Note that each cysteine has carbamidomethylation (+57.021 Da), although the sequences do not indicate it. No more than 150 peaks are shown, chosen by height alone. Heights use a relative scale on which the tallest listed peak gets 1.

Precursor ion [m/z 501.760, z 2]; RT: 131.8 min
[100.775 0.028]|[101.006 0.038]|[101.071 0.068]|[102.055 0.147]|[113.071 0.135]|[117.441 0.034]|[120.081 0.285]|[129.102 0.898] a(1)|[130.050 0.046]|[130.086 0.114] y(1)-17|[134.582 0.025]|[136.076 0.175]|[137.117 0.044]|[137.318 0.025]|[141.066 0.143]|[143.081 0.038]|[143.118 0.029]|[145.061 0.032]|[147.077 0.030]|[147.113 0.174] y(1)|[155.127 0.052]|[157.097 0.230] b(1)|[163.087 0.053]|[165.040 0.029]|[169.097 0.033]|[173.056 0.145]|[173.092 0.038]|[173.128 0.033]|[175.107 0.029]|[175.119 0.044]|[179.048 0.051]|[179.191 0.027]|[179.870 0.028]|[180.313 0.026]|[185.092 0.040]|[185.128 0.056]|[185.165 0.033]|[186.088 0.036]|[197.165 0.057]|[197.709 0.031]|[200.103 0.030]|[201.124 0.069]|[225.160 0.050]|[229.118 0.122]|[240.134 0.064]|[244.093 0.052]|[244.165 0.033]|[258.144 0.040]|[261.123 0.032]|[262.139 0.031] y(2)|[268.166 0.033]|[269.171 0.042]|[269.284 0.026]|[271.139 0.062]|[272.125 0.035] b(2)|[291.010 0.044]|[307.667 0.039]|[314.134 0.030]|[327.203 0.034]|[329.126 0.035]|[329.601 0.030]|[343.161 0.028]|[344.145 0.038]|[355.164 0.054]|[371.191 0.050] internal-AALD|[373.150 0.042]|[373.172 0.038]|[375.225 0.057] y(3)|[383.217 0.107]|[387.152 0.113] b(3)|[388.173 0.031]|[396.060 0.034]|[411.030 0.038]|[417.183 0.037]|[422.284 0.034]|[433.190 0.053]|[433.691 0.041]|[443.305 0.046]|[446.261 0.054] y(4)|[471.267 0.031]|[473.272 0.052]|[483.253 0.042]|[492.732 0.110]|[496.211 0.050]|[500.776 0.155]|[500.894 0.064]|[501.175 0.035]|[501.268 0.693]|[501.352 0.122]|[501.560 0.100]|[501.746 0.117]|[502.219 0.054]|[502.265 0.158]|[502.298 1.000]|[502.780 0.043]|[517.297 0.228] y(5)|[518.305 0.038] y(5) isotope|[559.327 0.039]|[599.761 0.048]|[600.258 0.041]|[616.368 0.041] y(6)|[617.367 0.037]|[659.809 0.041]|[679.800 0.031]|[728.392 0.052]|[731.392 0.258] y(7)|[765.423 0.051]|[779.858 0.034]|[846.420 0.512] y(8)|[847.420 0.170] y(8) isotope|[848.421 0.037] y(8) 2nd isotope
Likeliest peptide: (+43.01)-IDDVAALDK (secure, 99%)
Modifications: carbamylation on the N-terminus
Molecular formula: C42H71N11O17
Monoisotopic mass: 1001.5029 Da
Bond coverage: 8 of 8
Protein match: Glycogen phosphorylase, liver form (PYGL, P06737)
Protein's organism: Homo sapiens

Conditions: This one is from Homo sapiens. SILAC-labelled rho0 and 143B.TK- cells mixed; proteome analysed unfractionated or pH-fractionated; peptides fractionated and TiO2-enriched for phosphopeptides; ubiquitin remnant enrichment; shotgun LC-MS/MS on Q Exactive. Experimental condition: material: cells; strain: 143B.TK- and its rho0 derivative (mixed); method: SILAC labelling, Q Exactive; silac mix: rho0 cells versus parental 143B.TK- cells. The enzyme used for digestion was trypsin. Fragmentation used: HCD.